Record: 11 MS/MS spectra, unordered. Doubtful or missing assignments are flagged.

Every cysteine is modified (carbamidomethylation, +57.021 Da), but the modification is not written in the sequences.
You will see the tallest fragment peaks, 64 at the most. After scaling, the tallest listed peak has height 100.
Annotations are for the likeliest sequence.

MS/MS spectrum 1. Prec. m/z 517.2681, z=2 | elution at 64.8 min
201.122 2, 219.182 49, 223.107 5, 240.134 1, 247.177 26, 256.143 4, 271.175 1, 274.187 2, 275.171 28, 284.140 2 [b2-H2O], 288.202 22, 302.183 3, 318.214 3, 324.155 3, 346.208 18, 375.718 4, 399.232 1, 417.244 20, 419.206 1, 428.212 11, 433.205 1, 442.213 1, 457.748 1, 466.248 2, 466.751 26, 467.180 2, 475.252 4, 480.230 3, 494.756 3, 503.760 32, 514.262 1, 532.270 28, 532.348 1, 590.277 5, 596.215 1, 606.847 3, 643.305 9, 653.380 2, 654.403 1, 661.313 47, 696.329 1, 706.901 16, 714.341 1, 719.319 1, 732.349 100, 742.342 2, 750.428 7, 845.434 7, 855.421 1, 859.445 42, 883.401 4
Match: (ac)-MKAEDAAKK (60%)
Precursor neutral mass: 1032.522 Da

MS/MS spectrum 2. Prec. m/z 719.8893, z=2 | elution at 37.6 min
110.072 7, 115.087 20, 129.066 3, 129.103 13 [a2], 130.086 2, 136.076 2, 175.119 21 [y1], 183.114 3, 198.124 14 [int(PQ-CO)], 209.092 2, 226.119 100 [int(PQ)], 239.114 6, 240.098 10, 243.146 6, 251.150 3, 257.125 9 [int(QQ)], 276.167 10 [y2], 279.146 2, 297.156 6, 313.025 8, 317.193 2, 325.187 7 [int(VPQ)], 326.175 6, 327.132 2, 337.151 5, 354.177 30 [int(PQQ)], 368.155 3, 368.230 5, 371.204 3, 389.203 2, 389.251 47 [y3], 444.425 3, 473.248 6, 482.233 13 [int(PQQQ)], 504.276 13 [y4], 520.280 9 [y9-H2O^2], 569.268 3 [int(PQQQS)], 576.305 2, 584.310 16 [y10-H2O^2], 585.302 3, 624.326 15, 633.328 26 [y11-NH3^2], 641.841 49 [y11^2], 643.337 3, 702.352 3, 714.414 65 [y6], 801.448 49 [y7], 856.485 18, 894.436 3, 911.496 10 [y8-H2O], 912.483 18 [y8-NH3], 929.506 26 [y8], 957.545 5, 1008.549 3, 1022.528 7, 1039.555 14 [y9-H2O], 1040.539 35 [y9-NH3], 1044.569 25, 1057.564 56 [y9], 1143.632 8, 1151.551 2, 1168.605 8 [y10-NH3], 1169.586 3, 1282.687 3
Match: GVPQQQSPLDLTR (99%)
Chemical formula: C61H103N19O21 | Precursor neutral mass: 1437.764 Da

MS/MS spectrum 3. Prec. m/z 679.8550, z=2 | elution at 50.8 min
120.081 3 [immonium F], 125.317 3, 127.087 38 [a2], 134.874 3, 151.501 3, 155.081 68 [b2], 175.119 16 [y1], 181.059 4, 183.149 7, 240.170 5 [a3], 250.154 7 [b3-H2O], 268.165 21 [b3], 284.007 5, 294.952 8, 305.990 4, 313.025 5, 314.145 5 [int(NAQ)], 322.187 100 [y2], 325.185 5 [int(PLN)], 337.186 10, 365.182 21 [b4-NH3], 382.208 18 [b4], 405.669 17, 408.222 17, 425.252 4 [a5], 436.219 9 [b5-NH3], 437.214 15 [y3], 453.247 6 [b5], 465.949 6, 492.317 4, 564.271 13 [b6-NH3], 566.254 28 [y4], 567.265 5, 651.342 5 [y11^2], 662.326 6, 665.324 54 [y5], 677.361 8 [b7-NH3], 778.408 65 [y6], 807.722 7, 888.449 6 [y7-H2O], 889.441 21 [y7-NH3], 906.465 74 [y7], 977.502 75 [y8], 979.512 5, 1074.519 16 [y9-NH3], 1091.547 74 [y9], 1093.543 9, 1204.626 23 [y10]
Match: GPLNAQLVEDFR (99%)
Chemical formula: C60H95N17O19 | Precursor neutral mass: 1357.695 Da

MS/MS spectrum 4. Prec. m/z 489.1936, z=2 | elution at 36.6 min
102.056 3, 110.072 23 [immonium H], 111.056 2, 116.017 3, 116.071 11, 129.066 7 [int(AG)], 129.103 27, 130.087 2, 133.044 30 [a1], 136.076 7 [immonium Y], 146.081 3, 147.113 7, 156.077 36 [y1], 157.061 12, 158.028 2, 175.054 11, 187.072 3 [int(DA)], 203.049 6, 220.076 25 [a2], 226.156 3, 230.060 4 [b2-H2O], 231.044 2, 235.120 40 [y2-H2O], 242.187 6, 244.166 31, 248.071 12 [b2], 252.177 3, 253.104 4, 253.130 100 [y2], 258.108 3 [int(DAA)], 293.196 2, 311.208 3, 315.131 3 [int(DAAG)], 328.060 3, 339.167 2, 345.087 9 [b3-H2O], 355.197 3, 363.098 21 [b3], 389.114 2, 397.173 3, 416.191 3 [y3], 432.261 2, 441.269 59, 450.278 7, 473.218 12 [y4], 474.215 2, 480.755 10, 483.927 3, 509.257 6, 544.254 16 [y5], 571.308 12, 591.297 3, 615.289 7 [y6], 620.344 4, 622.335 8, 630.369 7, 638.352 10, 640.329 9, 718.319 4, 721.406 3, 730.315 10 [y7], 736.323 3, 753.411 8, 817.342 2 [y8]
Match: CSDAAGYPH (99%)
Chemical formula: C40H56N12O15S | Precursor neutral mass: 976.373 Da

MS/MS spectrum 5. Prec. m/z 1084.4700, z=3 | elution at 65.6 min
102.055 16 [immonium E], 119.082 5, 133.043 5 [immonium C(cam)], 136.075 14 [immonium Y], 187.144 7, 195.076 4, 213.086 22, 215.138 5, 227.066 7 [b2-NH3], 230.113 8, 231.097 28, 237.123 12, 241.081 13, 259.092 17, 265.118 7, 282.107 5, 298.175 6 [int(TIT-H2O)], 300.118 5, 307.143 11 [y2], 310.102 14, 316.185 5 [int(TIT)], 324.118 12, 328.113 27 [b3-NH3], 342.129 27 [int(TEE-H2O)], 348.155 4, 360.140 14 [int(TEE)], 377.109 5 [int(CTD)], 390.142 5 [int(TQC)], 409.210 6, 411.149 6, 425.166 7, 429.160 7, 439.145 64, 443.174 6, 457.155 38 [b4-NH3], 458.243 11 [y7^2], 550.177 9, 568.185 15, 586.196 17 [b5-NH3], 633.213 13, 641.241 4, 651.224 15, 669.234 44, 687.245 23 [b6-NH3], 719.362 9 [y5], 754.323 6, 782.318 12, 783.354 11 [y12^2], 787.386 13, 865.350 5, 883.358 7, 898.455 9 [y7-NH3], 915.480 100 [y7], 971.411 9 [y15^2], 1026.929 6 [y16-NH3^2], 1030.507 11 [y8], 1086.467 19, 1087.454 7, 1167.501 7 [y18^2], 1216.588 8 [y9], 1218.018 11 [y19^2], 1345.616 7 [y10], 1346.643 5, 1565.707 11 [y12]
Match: QDTEETITYTQCTDGYEWDPVRQQCK (90%)
Chemical formula: C136H203N37O52S2 | Precursor neutral mass: 3250.388 Da

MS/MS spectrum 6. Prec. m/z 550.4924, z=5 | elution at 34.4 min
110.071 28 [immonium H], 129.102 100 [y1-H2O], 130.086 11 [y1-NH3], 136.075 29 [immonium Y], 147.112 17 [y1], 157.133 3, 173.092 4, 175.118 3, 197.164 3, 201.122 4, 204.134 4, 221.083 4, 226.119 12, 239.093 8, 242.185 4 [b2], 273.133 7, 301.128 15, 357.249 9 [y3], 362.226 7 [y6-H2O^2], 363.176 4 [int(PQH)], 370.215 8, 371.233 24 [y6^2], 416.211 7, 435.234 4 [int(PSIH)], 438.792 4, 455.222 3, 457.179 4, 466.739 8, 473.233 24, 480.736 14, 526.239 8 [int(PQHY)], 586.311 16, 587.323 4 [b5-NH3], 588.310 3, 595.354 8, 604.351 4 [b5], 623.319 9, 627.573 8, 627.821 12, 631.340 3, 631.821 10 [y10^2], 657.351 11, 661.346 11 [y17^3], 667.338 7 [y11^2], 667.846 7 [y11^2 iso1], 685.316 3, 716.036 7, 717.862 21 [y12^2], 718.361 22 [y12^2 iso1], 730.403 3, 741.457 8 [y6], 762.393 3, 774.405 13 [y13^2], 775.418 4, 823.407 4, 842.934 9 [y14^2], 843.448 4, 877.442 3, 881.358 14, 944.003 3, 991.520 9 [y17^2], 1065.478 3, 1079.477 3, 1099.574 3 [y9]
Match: IKPQHYPSIHITAYENDERVPLK (99%)
Chemical formula: C125H194N34O36 | Precursor neutral mass: 2747.426 Da

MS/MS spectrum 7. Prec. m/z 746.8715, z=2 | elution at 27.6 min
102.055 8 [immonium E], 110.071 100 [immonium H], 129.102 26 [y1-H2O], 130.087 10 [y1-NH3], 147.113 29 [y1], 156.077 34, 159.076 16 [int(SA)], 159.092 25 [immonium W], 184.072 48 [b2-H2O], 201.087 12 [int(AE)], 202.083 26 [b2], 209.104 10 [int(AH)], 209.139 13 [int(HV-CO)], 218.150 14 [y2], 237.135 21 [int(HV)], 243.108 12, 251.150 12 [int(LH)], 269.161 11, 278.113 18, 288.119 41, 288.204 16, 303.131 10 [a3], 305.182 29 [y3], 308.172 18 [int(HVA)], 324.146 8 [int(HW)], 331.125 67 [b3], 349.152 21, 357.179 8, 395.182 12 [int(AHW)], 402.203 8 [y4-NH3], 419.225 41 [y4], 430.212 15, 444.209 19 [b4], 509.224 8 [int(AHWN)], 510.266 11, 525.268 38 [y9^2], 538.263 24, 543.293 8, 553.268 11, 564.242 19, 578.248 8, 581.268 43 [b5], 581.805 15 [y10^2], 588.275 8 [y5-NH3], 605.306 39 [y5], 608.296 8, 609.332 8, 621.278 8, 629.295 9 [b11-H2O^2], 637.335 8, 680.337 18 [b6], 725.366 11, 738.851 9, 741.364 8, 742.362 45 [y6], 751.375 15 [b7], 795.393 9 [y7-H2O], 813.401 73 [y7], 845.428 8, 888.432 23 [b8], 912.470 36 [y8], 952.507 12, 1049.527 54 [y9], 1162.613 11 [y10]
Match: (carb)-SAELHVAHWNSAK (99%)
Chemical formula: C65H97N21O20 | Precursor neutral mass: 1491.728 Da

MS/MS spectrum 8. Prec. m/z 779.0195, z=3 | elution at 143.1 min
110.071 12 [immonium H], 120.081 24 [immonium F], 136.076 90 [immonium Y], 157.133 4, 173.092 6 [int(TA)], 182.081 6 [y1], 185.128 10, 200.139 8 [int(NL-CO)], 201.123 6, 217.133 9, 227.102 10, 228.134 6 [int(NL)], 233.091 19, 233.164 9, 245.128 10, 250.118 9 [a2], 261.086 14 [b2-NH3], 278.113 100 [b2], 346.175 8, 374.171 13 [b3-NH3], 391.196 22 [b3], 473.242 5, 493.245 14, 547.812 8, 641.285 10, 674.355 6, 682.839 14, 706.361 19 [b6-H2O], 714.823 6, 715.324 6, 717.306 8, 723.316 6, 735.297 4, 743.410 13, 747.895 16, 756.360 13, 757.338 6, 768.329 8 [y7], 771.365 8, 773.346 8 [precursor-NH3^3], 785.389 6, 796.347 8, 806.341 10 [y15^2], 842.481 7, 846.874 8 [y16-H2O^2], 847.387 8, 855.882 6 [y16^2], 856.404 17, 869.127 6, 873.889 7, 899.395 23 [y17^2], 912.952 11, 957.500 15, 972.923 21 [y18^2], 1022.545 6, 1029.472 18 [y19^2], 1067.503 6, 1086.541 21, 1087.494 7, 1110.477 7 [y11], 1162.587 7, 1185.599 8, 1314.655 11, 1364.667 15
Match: YNLFSVSNHYGGLDGGHYTAY (90%)
Chemical formula: C107H143N27O33 | Precursor neutral mass: 2334.037 Da

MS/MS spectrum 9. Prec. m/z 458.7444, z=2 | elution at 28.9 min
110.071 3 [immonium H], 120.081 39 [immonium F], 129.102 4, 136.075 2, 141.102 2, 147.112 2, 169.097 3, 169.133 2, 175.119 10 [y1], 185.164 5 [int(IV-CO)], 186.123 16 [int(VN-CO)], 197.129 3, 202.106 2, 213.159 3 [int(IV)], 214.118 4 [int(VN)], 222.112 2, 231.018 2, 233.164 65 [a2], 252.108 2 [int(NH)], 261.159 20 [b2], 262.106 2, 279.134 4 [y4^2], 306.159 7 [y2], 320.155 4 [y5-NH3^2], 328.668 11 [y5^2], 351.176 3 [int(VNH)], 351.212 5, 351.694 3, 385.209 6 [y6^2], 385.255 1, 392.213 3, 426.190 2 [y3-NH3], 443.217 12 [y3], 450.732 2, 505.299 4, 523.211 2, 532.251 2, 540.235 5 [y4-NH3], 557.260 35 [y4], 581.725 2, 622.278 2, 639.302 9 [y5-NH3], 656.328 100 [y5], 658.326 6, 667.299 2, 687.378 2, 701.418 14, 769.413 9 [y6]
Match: FIVNHMR (99%)
Chemical formula: C41H65N13O9S | Precursor neutral mass: 915.474 Da

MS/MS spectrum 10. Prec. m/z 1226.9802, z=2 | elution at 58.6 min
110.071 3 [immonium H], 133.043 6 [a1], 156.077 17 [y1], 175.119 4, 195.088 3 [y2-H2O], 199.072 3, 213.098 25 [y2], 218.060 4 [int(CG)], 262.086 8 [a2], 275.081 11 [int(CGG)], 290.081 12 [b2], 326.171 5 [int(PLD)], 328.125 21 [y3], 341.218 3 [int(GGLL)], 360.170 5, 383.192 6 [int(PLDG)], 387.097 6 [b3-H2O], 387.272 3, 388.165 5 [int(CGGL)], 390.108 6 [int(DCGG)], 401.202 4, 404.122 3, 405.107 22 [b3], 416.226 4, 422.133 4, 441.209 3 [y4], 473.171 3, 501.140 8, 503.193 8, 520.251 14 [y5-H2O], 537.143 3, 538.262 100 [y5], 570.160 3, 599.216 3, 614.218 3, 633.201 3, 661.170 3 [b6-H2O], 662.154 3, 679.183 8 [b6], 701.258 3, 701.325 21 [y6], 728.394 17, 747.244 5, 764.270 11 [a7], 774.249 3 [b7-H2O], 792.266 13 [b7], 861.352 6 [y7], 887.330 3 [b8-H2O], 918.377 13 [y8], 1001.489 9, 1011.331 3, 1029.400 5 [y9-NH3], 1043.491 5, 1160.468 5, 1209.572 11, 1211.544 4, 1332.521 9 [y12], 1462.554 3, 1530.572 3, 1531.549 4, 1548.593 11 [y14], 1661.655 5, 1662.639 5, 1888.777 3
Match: CEDCGGLLSEGDNQGCYPLDGH (99%)
Chemical formula: C97H145N29O40S3 | Precursor neutral mass: 2451.946 Da

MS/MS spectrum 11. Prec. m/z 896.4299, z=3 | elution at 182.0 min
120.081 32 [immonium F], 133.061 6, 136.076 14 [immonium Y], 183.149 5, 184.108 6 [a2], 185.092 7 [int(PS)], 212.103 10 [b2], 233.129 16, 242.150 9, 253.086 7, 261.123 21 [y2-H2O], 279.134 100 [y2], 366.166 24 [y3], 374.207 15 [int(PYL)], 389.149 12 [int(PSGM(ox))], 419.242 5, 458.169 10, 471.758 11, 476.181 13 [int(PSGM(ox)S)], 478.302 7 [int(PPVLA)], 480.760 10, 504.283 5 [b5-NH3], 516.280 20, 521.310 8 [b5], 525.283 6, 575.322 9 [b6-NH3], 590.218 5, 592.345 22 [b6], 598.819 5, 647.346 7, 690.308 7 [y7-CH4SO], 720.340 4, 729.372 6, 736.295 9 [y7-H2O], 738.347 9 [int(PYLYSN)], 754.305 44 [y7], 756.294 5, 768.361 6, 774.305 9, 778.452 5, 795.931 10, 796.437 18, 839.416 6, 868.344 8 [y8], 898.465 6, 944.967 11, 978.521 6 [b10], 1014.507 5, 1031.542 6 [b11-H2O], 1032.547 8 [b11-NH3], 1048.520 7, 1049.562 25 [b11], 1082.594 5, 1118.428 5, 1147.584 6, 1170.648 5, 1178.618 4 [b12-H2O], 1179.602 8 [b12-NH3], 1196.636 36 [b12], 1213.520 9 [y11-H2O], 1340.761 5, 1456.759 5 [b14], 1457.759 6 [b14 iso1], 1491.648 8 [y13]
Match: NPPVLAPTSTAFPYLYSNPSGM(ox)SPY (99%)
Chemical formula: C124H179N27O38S | Precursor neutral mass: 2686.268 Da

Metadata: Sample: Homo sapiens. The peptide ions were fragmented by HCD.